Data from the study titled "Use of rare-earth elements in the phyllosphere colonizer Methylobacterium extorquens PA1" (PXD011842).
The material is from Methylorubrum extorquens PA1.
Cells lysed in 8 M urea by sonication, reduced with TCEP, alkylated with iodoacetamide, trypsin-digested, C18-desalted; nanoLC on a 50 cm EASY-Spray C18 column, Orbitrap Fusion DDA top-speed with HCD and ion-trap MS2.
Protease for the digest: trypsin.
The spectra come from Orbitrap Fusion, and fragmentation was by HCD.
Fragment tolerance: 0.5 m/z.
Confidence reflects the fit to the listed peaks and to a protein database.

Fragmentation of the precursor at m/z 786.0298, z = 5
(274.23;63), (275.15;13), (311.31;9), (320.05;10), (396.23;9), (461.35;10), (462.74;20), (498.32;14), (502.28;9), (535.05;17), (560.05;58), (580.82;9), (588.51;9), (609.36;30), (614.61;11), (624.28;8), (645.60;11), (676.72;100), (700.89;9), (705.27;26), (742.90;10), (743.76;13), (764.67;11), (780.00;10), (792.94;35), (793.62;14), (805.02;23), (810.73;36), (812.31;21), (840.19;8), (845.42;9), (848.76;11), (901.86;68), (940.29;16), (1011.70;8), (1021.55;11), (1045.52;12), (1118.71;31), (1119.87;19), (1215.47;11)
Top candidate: KPASGPLLC[Carbamidomethyl]SVDPGDLVMHLGRPVLVVPPGLDHLDVR
Chance of being right: 90%
Formula: C175H289N49O49S2
Calculated monoisotopic mass: 3925.1070 Da
Backbone bonds with an ion: 8 of 36
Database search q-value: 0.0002
Neutral mass: 3925.113 Da
Stretches of unproven order: K1-L8, C9-S10, V11-M18, H19-V26, P29-H33, L34-D35, V36-R37
Fragment annotation: 274.23 y_2, 462.74 b_9++ or y_8++, 502.28 y_4, 560.05 y_10++, 609.36 y_11++, 764.67 b_8, 1011.70 b_10, 1021.55 y_9, 1045.52 y_19++, 1118.71 y_10, 1119.87 y_10 M+1